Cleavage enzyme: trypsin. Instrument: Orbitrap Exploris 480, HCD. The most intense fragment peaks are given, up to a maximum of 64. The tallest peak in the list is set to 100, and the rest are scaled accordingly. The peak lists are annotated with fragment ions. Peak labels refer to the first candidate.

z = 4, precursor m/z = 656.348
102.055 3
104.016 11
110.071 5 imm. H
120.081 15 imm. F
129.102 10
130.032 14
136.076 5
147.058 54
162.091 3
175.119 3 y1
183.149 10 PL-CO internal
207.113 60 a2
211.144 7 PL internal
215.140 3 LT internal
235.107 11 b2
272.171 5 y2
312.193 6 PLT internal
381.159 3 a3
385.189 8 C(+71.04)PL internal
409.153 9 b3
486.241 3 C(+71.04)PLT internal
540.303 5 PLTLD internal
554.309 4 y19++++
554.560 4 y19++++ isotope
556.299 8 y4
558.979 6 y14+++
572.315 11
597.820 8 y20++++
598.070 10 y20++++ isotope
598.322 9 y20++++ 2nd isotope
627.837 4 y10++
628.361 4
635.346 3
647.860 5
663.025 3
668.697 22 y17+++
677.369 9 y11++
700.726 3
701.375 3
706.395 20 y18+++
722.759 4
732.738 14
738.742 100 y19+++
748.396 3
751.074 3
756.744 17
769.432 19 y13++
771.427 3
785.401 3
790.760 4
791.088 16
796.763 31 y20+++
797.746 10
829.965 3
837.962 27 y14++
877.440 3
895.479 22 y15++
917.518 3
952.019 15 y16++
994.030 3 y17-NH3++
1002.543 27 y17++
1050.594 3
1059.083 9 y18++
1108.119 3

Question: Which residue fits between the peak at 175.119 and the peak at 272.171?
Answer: The gap is 97.052, which matches proline (P), residue mass 97.053.

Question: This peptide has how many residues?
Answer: The peptide has 22 residues.

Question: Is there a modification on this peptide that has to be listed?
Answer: The answer is yes: propionamide on C3.

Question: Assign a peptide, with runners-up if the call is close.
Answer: SFC(+71.04)PLTLDHALVNSIIRDFHPR (prob. 0.90)